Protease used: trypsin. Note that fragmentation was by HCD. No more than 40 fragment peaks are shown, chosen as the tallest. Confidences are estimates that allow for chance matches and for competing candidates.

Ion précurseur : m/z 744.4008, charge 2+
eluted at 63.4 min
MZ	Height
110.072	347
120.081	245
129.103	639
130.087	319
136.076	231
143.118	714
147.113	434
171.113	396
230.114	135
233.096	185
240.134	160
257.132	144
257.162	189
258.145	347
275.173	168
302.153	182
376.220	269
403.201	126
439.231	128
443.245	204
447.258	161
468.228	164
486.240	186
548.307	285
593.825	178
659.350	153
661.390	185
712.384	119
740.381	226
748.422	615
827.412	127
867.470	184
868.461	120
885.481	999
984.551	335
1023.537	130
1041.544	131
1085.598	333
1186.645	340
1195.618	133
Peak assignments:
| m/z | ion |
|---|---|
| 110.072 | imm H |
| 129.103 | y1-H2O |
| 130.087 | y1-NH3 |
| 143.118 | a2 |
| 147.113 | y1 |
| 171.113 | b2 |
| 230.114 | TQ internal |
| 233.096 | MT internal |
| 257.162 | y2-H2O |
| 258.145 | y2-NH3 |
| 275.173 | y2 |
| 302.153 | b3 |
| 376.220 | y3 |
| 403.201 | b4 |
| 439.231 | TTVH internal |
| 443.245 | y8(2+) |
| 447.258 | y4 |
| 486.240 | b5-H2O |
| 548.307 | y5 |
| 593.825 | y11(2+) |
| 659.350 | y12(2+) |
| 661.390 | y6 |
| 712.384 | a7 |
| 740.381 | b7 |
| 748.422 | y7 |
| 827.412 | b8 |
| 867.470 | y8-H2O |
| 868.461 | y8-NH3 |
| 885.481 | y8 |
| 984.551 | y9 |
| 1023.537 | b10-H2O |
| 1041.544 | b10 |
| 1085.598 | y10 |
| 1186.645 | y11 |
| 1195.618 | b12-H2O |
Peptide call: GLMTTVHSLTATQK
Chance of being right: 0.50
Other contenders: GLMTTVHSITATQK (confidence 0.50)
Observed mass: 1486.787 Da